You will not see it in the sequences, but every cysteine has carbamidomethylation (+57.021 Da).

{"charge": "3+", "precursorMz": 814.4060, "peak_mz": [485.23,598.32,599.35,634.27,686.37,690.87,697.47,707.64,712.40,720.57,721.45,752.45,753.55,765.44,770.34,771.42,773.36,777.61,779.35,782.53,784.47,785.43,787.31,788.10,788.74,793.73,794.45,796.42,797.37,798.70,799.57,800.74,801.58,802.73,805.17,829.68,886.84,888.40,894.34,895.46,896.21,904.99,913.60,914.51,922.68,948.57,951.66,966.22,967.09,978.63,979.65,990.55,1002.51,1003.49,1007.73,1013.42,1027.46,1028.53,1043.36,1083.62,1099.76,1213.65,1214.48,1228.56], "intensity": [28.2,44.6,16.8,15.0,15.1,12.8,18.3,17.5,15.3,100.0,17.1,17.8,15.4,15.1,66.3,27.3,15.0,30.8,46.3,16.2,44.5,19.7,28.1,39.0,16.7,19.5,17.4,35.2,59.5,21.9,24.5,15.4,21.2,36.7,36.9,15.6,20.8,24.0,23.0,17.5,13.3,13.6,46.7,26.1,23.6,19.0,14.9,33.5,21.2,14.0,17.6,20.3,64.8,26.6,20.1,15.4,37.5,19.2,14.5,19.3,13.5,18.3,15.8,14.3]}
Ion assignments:
485.23 → y(3)
598.32 → y(4)
697.47 → y(5)
784.47 → y(6)
1027.46 → y(8)
1213.65 → y(9)
720.57 → y(11)²⁺
777.61 → y(12)²⁺
888.40 → b(8)
1002.51 → b(9)
1228.56 → b(11)
922.68 → b(16)²⁺
913.60 → y(7) or b(16)-H2O²⁺
599.35 → y(4) isotope
785.43 → y(6) isotope
1003.49 → b(9) isotope
1028.53 → y(8) isotope
1214.48 → y(9) isotope
Proposed sequence: TKTVEDTINPEWNESVIFYR
Posterior probability: 99%
Runners-up: none
Chemical formula: C110H165N27O36 | Monoisotopic mass: 2440.1911 Da | Bond coverage: 8 of 19 | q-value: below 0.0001 | Neutral mass: 2440.196 Da

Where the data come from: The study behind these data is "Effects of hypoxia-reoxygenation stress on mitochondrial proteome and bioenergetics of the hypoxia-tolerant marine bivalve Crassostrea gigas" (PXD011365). Biological source: Magallana gigas. Proteolytic enzyme: trypsin. MS2 resolution: low (0.5 m/z tolerance).